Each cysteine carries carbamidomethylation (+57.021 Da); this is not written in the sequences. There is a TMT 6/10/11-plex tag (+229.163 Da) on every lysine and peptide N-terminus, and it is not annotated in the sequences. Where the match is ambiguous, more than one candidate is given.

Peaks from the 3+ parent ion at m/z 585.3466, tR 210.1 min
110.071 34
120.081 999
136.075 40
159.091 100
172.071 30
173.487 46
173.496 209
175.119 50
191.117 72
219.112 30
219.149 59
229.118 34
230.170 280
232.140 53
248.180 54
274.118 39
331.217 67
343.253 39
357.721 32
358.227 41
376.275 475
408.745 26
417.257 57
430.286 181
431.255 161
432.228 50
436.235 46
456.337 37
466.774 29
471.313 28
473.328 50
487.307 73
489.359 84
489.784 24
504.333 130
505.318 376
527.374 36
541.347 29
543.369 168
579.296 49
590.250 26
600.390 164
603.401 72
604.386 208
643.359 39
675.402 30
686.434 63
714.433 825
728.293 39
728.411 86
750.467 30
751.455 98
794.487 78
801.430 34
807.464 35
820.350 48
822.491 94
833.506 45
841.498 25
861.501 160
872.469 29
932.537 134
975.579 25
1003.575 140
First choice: TVLGNFAAFVQ(+0.98)K (98%)
Chemical formula: C77[13C]8H134N16[15N]2O21
Theoretical neutral mass: 1753.0180 Da
Intensity explained: 68%
Cleavages seen: 11 of 11
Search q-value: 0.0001
Observed mass: 1753.018 Da
Order not shown by the fragments: none
Ions assigned:
m/z 120.081: immonium F
m/z 172.071: int(GN)
m/z 191.117: int(FA-CO)
m/z 219.112: int(FA)
m/z 229.118: int(VQ(+0.98))
m/z 230.170: whole tag
m/z 331.217: b1
m/z 376.275: y1
m/z 430.286: b2
m/z 487.307: y2-H2O
m/z 505.318: y2
m/z 543.369: b3
m/z 600.390: b4
m/z 604.386: y3
m/z 686.434: a5
m/z 714.433: b5
m/z 751.455: y4
m/z 822.491: y5
m/z 833.506: a6
m/z 861.501: b6
m/z 932.537: b7
m/z 975.579: a8
m/z 1003.575: b8

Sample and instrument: The sample under study is from Sus scrofa domesticus. Conditions of this sample: strain: Large White; material: myocardial tissue. For digestion, trypsin was used. The measurements used Orbitrap Fusion as the mass spectrometer and HCD for fragmentation.